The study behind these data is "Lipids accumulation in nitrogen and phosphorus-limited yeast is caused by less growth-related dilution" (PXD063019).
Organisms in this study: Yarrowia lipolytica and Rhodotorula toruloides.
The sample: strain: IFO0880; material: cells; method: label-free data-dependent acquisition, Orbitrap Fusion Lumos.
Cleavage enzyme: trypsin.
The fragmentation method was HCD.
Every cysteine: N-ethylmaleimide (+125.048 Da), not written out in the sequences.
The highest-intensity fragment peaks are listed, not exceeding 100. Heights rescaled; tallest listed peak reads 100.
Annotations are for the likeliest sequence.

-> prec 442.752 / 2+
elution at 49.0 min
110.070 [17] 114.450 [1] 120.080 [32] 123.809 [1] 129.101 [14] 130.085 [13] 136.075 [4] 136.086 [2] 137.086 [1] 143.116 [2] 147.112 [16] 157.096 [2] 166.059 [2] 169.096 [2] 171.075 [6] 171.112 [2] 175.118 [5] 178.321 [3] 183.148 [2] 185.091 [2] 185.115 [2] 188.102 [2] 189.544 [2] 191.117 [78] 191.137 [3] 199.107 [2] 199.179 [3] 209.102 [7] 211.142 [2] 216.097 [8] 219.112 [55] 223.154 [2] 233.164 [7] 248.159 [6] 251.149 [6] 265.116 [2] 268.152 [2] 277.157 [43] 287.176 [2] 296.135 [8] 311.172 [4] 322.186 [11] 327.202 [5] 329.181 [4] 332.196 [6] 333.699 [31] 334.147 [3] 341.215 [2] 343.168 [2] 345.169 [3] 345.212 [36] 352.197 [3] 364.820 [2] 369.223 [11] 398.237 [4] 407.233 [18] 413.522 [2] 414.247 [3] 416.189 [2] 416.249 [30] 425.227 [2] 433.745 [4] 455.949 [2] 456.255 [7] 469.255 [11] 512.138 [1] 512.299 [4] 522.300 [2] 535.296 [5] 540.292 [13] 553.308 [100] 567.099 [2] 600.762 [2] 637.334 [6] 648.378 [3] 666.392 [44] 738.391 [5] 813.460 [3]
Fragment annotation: 175.118 [y1 +R], 369.223 [y3 +PP], 456.255 [y4 +S], 553.308 [y5 +P], 277.157 [y5^2+], 666.392 [y6 +L], 333.699 [y6^2+], 813.460 [y7 +F], 407.233 [y7^2+], 219.112 [b2 +AF], 332.196 [b3 +L], 352.197 [y3-17], 535.296 [y5-18], 268.152 [y5-18^2+], 648.378 [y6-18], 191.117 [a2], 433.745 [prec-18^2+], 157.096 [internal PS-28], 183.148 [internal LP-28], 185.091 [internal PS], 211.142 [internal LP], 120.080 [imm. F]
Putative IDs:
#1 AFLPSPPR | 99%
Calculated mass: 883.4916 Da
Backbone bonds with an ion: 6 of 7
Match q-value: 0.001
Neutral mass: 883.489 Da